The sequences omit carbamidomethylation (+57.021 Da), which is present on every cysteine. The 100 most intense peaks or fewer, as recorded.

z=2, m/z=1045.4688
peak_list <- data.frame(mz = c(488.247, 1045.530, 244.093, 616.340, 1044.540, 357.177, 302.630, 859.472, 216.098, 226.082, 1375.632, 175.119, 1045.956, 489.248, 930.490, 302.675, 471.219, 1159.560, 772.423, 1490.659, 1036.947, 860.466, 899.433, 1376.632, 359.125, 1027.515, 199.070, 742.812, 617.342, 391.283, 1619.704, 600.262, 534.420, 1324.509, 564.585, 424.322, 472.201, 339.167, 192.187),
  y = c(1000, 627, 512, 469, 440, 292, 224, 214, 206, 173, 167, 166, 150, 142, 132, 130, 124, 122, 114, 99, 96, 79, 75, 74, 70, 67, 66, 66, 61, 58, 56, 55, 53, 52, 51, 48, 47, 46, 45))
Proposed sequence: NELNEDSEDNASGVKPSER
Reliability: 99%
Modifications: none
Formula: C82H132N26O38
Explained intensity: 67%
Species: Echinococcus multilocularis
Neutral mass: 2088.923 Da
Fragment matches:
175.119  y1
488.247  y4
616.340  y5
772.423  y7
859.472  y8
930.490  y9
1159.560  y11
1375.632  y13
1490.659  y14
1619.704  y15
244.093  b2
357.177  b3
471.219  b4
600.262  b5
1027.515  y10-17
226.082  b2-18
339.167  b3-18
216.098  a2
1036.947  precursor-17^2
472.201  int. LNED
489.248  y4 M+1
617.342  y5 M+1
1376.632  y13 M+1

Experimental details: The sample was taken from Echinococcus multilocularis. Sample details: material: metacestode vesicle tissue; method: nanoLC C18, Q Exactive, data-dependent label-free. Proteins were subjected to digestion with trypsin. Fragmentation mode: HCD.